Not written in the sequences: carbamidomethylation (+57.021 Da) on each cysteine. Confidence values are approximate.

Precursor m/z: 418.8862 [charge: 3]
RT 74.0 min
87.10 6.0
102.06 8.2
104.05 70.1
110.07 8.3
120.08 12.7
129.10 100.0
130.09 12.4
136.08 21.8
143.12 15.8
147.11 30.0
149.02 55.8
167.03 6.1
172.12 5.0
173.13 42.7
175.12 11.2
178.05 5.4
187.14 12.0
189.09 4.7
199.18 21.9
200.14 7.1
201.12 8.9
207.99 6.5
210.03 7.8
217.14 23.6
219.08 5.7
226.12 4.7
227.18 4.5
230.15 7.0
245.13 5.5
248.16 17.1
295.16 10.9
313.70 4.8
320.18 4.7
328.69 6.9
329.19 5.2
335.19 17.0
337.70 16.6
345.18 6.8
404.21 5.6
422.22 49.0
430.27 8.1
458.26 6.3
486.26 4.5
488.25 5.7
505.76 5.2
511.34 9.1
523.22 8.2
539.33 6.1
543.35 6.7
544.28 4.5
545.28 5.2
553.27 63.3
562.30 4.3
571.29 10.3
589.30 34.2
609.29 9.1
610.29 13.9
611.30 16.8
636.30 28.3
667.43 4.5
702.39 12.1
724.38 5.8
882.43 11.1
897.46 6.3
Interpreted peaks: 129.10 [y1-H2O+], 104.05 [immonium M], 553.27 [y5+], 422.22 [y4+], 589.30 [b5+], 147.11 [y1+], 217.14 [a2+], 248.16 [y2+], 335.19 [y3+], 130.09 [y1-NH3+], 702.39 [b6+], 882.43 [y8+], 295.16 [b5++], 571.29 [b5-H2O+], 230.15 [y2-H2O+], 345.18 [internal KDT], 458.26 [internal LKDT], 488.25 [b4+], 219.08 [internal MS], 404.21 [y4-H2O+], 245.13 [b2+], 505.76 [y9++], 189.09 [internal ST], 562.30 [y10++]
Peptide call: MLKDTIMSSTK, 99%
Mods: none | Formula: C52H95N13O18S2 | Error: +0.7 ppm | Matched intensity: 54% | Cleavages seen: 10 of 10 | Source protein: Phosphate acyltransferase (plsX, P65738) | Species: Staphylococcus aureus | Residues the ladder does not order: none

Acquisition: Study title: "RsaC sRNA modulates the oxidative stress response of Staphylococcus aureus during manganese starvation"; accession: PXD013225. The sample is from Staphylococcus aureus. Sample details: material: cytoplasmic proteins; method: label-free nanoLC-MS/MS. The proteins underwent trypsin digestion.